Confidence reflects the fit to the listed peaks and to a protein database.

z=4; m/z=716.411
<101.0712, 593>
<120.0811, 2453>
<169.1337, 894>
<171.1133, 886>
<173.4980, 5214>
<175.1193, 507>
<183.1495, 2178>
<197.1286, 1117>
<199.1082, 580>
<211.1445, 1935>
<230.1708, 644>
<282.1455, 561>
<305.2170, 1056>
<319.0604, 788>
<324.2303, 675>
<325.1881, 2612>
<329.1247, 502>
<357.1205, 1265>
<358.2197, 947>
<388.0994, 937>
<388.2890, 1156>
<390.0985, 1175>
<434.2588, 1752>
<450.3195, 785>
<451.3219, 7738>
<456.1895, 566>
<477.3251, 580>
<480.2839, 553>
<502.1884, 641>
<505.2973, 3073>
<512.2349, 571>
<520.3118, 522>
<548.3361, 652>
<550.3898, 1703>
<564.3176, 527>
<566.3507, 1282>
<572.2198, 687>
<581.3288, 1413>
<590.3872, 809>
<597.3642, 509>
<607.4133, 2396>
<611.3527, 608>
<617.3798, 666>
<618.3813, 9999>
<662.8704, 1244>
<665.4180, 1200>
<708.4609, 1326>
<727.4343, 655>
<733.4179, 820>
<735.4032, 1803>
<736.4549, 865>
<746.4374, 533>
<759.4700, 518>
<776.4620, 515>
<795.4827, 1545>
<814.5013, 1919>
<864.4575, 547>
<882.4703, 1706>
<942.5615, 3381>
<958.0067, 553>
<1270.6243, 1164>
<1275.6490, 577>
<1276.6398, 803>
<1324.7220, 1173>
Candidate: [TMTpro]-EAIPVQPILSSVPTTETSTGVK[TMTpro] [very high, 99%]
Elemental formula: C115[13C]14H218N26[15N]4O41
Monoisotopic mass: 2861.6247 Da
Share of listed intensity explained: 55%
Backbone bonds with an ion: 10 of 21
From protein: Histone-lysine N-methyltransferase NSD3 (Nsd3, Q6P2L6)
Organism: Mus musculus
Stretches of unproven order: P4-V5, P7-V12, P13-S18
Matched peaks: 451.3219: y1, 550.3898: y2, 607.4133: y3, 708.4609: y4, 1324.7220: y10, 662.8704: y10++, 434.2588: b1, 505.2973: b2, 618.3813: b3, 814.5013: b5, 942.5615: b6, 590.3872: a3, 169.1337: int(PV-CO), 171.1133: int(PT-CO), 183.1495: int(IP-CO), 197.1286: int(PV), 199.1082: int(PT), 211.1445: int(IP), 324.2303: int(PIL), 325.1881: int(PVQ), 597.3642: int(PILSSV), 101.0712: Imm-Q, 305.2170: whole tag

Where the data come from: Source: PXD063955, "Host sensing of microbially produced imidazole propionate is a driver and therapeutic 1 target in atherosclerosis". Organism(s): Mus musculus. The digestion used trypsin. The measurements used Orbitrap Fusion as the mass spectrometer and HCD for fragmentation.